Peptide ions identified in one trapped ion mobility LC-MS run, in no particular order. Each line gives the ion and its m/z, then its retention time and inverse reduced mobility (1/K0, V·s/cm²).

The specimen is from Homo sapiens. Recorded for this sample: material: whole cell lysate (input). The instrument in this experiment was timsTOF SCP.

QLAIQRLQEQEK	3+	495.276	23.8	0.786
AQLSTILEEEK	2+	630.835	33.6	0.954
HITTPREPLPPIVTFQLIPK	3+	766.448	51.2	0.941
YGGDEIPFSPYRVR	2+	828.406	36.2	1.064
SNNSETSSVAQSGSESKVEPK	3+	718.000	13.5	0.962
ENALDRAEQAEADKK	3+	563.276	16.3	0.822
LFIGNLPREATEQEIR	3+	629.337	38.5	0.911
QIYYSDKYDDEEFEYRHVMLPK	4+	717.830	35.3	0.953
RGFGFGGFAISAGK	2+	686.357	40.5	0.995
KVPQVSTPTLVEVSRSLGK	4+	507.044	37.9	0.833
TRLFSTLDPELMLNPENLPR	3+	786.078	55.4	0.916
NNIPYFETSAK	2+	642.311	30.6	0.909
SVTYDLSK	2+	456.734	18.9	0.791
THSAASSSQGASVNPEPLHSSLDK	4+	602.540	20.2	0.891
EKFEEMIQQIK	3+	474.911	35.5	0.772
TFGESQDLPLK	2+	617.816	31.6	0.912
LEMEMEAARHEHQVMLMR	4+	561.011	30.8	0.877
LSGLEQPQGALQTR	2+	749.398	27.7	1.010
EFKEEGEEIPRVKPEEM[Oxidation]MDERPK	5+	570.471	29.8	0.833
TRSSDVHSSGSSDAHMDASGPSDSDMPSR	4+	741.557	14.8	0.911
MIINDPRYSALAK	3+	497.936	31.2	0.847
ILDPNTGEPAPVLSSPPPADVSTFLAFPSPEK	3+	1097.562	58.9	1.083
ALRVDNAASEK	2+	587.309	12.8	0.900
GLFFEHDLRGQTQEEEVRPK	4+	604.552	30.5	0.879
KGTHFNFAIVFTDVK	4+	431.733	43.9	0.762
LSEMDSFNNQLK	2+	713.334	30.4	0.975
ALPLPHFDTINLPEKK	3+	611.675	42.4	0.890
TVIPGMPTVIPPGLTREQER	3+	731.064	45.6	1.010
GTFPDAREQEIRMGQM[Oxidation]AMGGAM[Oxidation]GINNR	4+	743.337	40.3	0.967
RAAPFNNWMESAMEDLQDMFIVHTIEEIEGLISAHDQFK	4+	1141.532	64.8	1.259
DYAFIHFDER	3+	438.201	38.7	0.757
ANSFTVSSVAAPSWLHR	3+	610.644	41.2	0.869
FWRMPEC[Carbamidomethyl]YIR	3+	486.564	37.7	0.807
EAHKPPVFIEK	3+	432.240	18.9	0.746
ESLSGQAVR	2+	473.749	13.8	0.801
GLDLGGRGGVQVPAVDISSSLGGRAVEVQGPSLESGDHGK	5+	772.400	44.2	1.011
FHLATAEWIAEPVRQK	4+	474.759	37.9	0.783
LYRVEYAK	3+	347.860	17.3	0.682
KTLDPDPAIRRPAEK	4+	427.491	15.5	0.742
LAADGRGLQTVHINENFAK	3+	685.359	30.8	0.965
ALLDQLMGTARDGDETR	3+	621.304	41.9	0.851
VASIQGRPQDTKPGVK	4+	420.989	13.4	0.777
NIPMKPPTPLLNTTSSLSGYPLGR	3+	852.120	47.5	0.992
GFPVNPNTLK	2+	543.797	31.8	0.867
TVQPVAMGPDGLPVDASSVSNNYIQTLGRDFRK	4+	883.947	50.4	1.037
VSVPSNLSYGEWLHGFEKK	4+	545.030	43.3	0.781
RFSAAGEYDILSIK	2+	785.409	39.3	1.067
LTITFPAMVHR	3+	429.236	42.1	0.758
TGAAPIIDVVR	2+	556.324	36.3	0.865
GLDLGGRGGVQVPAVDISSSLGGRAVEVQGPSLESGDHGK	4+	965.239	44.1	1.145
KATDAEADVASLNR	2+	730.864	19.6	0.993
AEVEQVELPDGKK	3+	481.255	22.5	0.741
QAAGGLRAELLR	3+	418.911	27.4	0.791
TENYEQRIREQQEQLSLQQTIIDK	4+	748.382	36.5	0.930
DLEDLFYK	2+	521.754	43.9	0.844
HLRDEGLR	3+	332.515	11.2	0.682
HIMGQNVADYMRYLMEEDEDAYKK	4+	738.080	48.5	0.951
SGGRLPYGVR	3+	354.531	17.9	0.694